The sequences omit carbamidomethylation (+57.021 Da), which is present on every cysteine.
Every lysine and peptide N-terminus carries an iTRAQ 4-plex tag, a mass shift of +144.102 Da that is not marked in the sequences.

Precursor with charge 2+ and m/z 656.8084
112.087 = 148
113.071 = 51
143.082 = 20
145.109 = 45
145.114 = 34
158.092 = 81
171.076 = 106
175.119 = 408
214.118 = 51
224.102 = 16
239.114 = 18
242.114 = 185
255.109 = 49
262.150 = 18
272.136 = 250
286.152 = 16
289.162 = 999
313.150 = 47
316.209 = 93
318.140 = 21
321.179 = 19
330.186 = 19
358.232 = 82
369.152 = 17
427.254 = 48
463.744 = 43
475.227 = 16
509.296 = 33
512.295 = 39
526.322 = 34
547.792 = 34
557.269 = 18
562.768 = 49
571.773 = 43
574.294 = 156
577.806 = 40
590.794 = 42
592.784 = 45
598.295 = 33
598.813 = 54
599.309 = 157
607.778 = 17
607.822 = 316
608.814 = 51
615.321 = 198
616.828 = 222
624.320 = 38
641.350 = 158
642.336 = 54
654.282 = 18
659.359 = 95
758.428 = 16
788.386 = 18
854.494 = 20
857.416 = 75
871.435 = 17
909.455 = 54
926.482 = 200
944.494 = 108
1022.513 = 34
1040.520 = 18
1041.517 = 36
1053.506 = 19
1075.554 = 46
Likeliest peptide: GRS[+79.9663]VDVADNR
Match confidence: 99%
Other candidates: none found
Modified residues: phosphorylation on S3
Formula: C46[13C]3H86N18[15N]O21P
Calculated monoisotopic mass: 1311.6054 Da
Intensity explained: 57%
Bond coverage: 6 of 9
Taxon: Mus musculus
Peak assignments: 289.162 y2; 175.119 y1; 607.822 parent-H3PO4++; 272.136 y2-NH3; 926.482 b8-H3PO4; 641.350 b5-H3PO4; 574.294 y5; 112.087 imm R-NH3; 358.232 b2; 158.092 y1-NH3; 857.416 y8-H3PO4; 427.254 b3-H3PO4; 145.109 whole tag; 463.744 b8-H3PO4++; 526.322 b4-H3PO4; 321.179 b5-H3PO4++; 557.269 y5-NH3; 1040.520 b9-H3PO4; 788.386 y7; 475.227 y4

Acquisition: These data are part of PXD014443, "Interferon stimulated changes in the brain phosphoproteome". Source organism: Mus musculus. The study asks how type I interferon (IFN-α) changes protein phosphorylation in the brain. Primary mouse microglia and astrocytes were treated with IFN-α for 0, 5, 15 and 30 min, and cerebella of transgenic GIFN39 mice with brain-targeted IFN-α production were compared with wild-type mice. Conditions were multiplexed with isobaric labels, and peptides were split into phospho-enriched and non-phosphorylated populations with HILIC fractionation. Sample details: material: primary astrocytes; extract: singly phosphorylated peptides; fraction: 2. Protease: trypsin. For these measurements the instrument was Q Exactive.